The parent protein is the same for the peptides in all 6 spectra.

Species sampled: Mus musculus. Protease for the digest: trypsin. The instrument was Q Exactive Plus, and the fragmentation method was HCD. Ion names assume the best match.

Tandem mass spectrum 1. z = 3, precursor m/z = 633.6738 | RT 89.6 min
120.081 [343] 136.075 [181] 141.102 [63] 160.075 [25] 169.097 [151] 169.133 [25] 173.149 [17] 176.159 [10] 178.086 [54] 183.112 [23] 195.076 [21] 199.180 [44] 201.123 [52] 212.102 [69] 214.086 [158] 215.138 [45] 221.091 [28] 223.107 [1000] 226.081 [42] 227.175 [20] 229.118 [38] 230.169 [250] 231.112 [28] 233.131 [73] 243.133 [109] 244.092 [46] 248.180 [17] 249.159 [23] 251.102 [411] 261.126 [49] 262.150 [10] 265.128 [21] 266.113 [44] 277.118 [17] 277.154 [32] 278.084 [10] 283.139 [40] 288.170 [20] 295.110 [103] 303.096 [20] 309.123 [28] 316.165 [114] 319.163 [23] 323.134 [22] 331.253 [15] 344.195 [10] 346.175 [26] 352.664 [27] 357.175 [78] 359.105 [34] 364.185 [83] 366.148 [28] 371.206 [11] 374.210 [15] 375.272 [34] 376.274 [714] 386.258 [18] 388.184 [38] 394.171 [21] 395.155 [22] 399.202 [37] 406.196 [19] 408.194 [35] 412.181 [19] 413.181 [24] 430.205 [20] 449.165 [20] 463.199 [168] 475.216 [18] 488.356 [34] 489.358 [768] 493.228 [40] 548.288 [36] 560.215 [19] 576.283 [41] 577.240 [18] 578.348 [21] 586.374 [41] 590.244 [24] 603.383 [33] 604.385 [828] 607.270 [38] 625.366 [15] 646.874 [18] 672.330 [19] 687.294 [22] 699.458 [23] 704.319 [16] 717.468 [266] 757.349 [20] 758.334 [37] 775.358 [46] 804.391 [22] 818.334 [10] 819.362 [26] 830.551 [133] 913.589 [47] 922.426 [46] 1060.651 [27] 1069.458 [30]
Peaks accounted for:
  223.107 a2
  604.385 y3
  489.358 y2
  376.274 y1
  251.102 b2
  120.081 imm. F
  717.468 y4
  230.169 cleaved tag
  136.075 imm. Y
  463.199 PAFM[+15.9949] internal
  169.097 PA internal
  830.551 y5
  316.165 PAF internal
  243.133 LE internal
  295.110 FM[+15.9949] internal
  364.185 b3
  357.175 LEN internal
  233.131 M[+15.9949]L-CO internal
  212.102 NP internal
  141.102 PA-CO internal
  201.123 LD-CO internal
  261.126 M[+15.9949]L internal
  913.589 y6-CH4SO
  922.426 b8
  775.358 b7
  244.092 EN internal
  215.138 LE-CO internal
  199.180 LL-CO internal
  226.081 EN-H2O internal
  576.283 PAFM[+15.9949]L internal
  586.374 y3-H2O
  283.139 NPA internal
  493.228 b4
  607.270 b5
  229.118 LD internal
  388.184 YLE-H2O internal
  758.334 b7-NH3
  408.194 FM[+15.9949]L internal
  277.154 YL internal
  1069.458 b9
  366.148 AFM[+15.9949] internal
  1060.651 y7-CH4SO
  346.175 b3-H2O
  590.244 b5-NH3
  699.458 y4-H2O
  249.159 YL-CO internal
  687.294 b6-NH3
  757.349 b7-H2O
  227.175 LL internal
  430.205 NPAF internal
  406.196 YLE internal
  412.181 ENPA internal
  475.216 b4-H2O
  646.874 y9(2+)
  704.319 b6
  374.210 M[+15.9949]LL internal
Ranked matches:
1) SYLENPAFM[+15.9949]LLDLK[+229.1629]	99%

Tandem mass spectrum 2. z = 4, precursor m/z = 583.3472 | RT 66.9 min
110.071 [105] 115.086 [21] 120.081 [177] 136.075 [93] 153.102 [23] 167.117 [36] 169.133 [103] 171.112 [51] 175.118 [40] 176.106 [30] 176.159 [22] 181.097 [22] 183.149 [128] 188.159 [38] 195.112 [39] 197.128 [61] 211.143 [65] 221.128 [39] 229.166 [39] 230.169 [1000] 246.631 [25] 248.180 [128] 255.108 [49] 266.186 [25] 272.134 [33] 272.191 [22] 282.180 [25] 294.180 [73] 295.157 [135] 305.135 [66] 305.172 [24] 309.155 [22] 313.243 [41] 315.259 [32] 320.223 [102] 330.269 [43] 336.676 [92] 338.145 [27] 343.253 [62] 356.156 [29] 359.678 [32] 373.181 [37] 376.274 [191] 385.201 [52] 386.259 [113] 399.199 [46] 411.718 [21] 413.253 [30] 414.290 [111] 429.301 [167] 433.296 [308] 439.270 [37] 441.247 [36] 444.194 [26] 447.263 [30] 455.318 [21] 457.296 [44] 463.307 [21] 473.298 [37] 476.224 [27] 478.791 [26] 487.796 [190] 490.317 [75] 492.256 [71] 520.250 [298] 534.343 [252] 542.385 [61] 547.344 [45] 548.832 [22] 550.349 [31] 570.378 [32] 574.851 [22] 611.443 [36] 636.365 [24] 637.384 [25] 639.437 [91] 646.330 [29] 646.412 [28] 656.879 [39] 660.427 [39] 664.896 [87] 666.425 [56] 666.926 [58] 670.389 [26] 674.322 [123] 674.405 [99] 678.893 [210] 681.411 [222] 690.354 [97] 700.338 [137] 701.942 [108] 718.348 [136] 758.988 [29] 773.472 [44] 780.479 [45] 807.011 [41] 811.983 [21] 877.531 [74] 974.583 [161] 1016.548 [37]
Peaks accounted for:
  230.169 cleaved tag
  433.296 y2
  520.250 b4
  534.343 y3
  681.411 y4
  678.893 b10(2+)
  376.274 y1
  487.796 y7(2+)
  120.081 imm. F
  974.583 y7
  700.338 b6-H2O
  718.348 b6
  701.942 y9(2+)
  690.354 a6
  639.437 PIAK[+229.1629] internal
  877.531 y6
  294.180 PPV internal
  492.256 a4
  542.385 IAK[+229.1629] internal
  666.926 y8(2+) isotope
  666.425 y8(2+)
  255.108 b2-NH3
  399.199 b7-H2O(2+)
  780.479 y5
  807.011 y11(2+)
  439.270 y6(2+)
  373.181 b3
  441.247 PPVF internal
  272.134 b2
  359.678 b6(2+)
  356.156 b3-NH3
  478.791 y7-H2O(2+)
  282.180 PIA internal
  309.155 b5(2+)
Ranked matches:
1) DRTFPTPIAK[+229.1629]PPVFTGK[+229.1629]	99%

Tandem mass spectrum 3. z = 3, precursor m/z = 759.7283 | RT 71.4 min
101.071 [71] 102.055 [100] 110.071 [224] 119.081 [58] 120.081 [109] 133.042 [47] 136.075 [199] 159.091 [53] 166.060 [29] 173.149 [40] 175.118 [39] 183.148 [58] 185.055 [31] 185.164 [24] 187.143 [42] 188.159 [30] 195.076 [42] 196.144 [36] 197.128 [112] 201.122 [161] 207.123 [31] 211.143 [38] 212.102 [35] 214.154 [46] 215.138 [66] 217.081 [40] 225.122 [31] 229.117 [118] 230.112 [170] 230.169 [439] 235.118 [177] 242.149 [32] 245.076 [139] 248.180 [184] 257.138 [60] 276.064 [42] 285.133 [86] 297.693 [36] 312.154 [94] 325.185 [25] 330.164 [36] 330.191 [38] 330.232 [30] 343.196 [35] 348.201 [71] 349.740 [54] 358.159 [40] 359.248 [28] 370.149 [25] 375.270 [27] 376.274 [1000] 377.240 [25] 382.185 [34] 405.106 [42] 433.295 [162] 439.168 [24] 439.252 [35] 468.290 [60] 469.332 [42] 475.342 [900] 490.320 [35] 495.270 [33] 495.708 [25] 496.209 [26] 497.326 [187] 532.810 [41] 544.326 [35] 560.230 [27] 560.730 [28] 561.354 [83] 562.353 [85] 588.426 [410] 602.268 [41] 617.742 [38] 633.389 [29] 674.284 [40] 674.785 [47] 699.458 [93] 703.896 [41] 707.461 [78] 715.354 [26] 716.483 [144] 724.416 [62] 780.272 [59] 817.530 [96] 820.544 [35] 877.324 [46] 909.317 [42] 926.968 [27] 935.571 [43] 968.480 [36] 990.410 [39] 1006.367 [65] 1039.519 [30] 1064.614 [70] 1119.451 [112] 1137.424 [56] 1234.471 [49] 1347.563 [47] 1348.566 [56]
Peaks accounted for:
  376.274 y1
  475.342 y2
  230.169 cleaved tag
  588.426 y3
  110.071 imm. H
  136.075 imm. Y
  235.118 PH internal
  230.112 TQ internal
  201.122 ID-CO internal
  716.483 y4
  245.076 DE internal
  229.117 ID internal
  197.128 LT-H2O internal
  1119.451 b9
  120.081 imm. F
  102.055 imm. E
  817.530 y5
  312.154 DLT-H2O internal
  699.458 y4-NH3
  285.133 HF internal
  101.071 imm. Q
  348.201 b3
  215.138 LT internal
  257.138 HF-CO internal
  183.148 a2
  1348.566 b11 isotope
  133.042 imm. C(cam)
  1347.563 b11
  674.785 b11(2+) isotope
  214.154 QL-CO internal
  276.064 C[+57.0215]D internal
  405.106 C[+57.0215]DE internal
  187.143 LT-CO internal
  602.268 PHFGY internal
  217.081 DE-CO internal
  674.284 b11(2+)
  358.159 DEI internal
  990.410 b8
  211.143 b2
  330.191 b3-H2O
  330.164 DLT internal
  212.102 TQ-H2O internal
  343.196 LTQ internal
  382.185 PHF internal
  495.270 b4
  242.149 QL internal
  207.123 PH-CO internal
  359.248 y1-NH3
  560.730 b9(2+) isotope
  560.230 b9(2+)
  496.209 b8(2+) isotope
  715.354 b6
  325.185 LTQ-H2O internal
  495.708 b8(2+)
Ranked matches:
1) IPHFGYC[+57.0215]DEIDLTQLVK[+229.1629]	98%

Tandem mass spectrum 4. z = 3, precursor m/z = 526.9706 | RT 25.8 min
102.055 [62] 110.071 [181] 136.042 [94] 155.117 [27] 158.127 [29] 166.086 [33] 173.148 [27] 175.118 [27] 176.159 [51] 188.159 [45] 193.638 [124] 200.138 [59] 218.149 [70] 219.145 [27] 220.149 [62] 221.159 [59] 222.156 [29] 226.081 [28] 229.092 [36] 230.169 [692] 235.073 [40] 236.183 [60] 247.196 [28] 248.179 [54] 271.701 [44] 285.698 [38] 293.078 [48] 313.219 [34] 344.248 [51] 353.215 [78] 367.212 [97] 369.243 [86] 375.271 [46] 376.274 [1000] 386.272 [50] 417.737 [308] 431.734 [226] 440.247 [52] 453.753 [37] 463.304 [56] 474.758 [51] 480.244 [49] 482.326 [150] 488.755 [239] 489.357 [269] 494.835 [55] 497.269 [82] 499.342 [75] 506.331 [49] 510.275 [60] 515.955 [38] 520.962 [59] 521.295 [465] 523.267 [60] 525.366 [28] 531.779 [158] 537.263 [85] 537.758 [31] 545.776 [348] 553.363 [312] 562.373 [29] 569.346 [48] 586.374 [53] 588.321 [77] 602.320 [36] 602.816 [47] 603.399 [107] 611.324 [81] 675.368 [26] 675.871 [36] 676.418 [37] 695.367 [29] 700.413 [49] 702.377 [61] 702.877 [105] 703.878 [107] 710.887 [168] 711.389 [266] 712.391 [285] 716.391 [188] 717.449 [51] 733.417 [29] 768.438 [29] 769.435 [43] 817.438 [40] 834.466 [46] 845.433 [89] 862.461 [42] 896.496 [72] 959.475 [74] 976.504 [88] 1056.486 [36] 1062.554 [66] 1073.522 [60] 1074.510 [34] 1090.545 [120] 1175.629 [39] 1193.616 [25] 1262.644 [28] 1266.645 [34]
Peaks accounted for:
  376.274 y1
  230.169 cleaved tag
  521.295 p-NH3(3+)
  545.776 b7(2+)
  553.363 b3-NH3
  489.357 y2
  488.755 b6(2+)
  431.734 b5(2+)
  716.391 b4-NH3
  531.779 y7-H2O(2+)
  482.326 b2-NH3
  193.638 b1(2+)
  1090.545 b7
  603.399 y3
  367.212 b4(2+)
  845.433 b5-NH3
  976.504 b6
  537.263 b7-NH3(2+)
  959.475 b6-NH3
  1062.554 a7
  102.055 imm. E
  1073.522 b7-NH3
  520.962 p-H2O(3+)
  586.374 y3-NH3
  717.449 y4
  386.272 b1
  700.413 y4-NH3
  480.244 b6-NH3(2+)
  293.078 M[+31.9898]E internal
  834.466 a5
  862.461 b5
  235.073 AM[+31.9898] internal
  1175.629 y8-H2O
  285.698 b3(2+)
  229.092 NN internal
  602.320 b8(2+)
  733.417 b4
Ranked matches:
1) [+229.1629]-RLAM[+31.9898]ENNIK[+229.1629]	90%

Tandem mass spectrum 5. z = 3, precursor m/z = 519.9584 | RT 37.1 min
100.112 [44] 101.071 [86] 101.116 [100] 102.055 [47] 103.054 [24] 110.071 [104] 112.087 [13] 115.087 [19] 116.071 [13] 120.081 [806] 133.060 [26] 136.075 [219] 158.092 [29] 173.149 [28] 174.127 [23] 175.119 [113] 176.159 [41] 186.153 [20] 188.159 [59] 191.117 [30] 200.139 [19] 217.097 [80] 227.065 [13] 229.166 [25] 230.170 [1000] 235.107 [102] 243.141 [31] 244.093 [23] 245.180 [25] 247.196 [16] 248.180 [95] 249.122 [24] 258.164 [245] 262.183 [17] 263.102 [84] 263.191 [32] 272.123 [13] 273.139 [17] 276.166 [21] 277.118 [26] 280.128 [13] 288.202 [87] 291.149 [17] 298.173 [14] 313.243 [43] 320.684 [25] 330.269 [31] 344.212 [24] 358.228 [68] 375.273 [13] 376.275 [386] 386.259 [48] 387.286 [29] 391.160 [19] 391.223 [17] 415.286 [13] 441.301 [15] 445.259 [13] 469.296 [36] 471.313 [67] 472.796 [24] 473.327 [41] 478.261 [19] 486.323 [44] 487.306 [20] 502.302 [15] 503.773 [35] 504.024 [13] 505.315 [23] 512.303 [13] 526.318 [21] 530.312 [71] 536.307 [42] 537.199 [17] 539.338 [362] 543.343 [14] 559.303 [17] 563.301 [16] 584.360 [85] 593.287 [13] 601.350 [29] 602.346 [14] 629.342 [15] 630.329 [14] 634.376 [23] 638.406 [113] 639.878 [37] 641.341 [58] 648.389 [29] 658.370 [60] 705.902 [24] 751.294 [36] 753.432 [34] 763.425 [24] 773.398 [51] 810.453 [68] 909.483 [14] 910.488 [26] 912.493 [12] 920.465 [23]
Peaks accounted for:
  230.170 cleaved tag
  120.081 imm. F
  376.275 y1
  539.338 y2
  136.075 imm. Y
  638.406 y3
  235.107 a2
  101.071 imm. Q
  584.360 y6(2+)
  263.102 b2
  530.312 K[+229.1629]GD internal
  810.453 y5
  658.370 DQK[+229.1629]G internal
  639.878 y7-NH3(2+)
  753.432 y4
  601.350 DQK[+229.1629] internal
  648.389 y7(2+)
  705.902 y8(2+)
  920.465 b6
  391.160 b3
  543.343 QK[+229.1629]G internal
  272.123 GDV internal
Ranked matches:
1) FDQK[+229.1629]GDVYK[+229.1629]	99%

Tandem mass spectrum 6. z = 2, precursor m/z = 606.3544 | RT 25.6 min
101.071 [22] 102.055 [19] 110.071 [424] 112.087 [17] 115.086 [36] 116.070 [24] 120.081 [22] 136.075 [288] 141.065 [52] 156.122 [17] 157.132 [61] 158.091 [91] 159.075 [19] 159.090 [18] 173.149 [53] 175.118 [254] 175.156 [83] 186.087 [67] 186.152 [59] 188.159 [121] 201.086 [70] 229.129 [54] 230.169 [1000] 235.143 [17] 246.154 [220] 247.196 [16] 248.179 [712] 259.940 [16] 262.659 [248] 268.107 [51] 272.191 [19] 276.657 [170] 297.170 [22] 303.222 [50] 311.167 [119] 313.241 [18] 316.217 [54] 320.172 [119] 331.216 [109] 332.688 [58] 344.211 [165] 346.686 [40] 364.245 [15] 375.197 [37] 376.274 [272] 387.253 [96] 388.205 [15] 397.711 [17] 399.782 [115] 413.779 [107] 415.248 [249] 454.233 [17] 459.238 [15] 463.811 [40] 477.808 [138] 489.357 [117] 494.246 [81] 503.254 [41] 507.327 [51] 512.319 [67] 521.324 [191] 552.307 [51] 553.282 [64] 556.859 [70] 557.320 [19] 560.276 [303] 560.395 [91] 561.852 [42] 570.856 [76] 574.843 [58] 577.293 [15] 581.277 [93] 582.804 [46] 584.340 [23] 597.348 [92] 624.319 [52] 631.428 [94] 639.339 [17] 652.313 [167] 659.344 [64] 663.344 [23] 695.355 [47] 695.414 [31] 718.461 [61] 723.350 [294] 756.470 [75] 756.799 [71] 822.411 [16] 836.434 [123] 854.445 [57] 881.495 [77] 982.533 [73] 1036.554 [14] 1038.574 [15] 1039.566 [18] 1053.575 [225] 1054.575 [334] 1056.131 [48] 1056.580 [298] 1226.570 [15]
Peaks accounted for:
  230.169 cleaved tag
  723.350 b5
  376.274 y1
  652.313 b4
  836.434 b6
  489.357 y2
  331.216 b1
  631.428 y4
  581.277 b3
  597.348 p-H2O(2+)
  560.395 y3
  494.246 b2
  881.495 y6
  553.282 a3
  718.461 y5
  316.217 y4(2+)
  624.319 a4
  303.222 a1
  695.355 a5
Ranked matches:
1) [+229.1629]-TM[+31.9898]SAALK[+229.1629]	90%

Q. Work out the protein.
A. Lipoamide acyltransferase component of branched-chain alpha-keto acid dehydrogenase complex, mitochondrial (Dbt, P53395).

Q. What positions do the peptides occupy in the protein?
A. RLAMENNIK (179-187), DRTFPTPIAKPPVFTGK (234-250), TMSAALK (266-272), IPHFGYCDEIDLTQLVK (273-289), FDQKGDVYK (432-440), SYLENPAFMLLDLK (469-482).

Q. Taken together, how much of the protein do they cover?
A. Out of 482 residues, 73; that is 15%.